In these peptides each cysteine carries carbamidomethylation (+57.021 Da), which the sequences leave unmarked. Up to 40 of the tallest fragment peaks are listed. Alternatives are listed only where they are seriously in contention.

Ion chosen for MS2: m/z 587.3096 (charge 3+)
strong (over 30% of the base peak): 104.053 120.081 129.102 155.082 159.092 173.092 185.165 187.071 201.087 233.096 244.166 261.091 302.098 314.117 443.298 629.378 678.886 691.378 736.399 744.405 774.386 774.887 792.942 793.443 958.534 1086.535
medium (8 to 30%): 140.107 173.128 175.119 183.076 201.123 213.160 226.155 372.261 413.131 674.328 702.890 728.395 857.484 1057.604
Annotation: 175.119 (y1 +R), 1086.535 (y8), 674.328 (y10^2+ +NF), 774.386 (y12^2+ +SL), 213.160 (b2 +VL), 185.165 (a2), 120.081 (imm(F)), 774.887 (y12^2+ 13C)
Rank 1: VLSLNFSECHTK[Propionyl]IR (prob. 0.35)
Precursor neutral mass: 1758.907 Da

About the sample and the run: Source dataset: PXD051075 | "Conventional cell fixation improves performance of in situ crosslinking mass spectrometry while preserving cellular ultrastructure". Organisms in this study: Escherichia coli and Homo sapiens. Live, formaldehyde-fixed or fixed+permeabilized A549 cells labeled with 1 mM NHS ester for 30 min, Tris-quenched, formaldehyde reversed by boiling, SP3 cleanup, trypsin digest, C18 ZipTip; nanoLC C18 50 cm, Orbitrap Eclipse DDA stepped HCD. Conditions of this sample: strain: A549; material: cells; treatment: 4% formaldehyde fixation; dose: 1 mM labeling reagent; time: 30 min labeling; medium: Ham's F-12K with 10% FBS. The protease used was trypsin. Instrument used: Orbitrap Eclipse. Fragmentation used: HCD.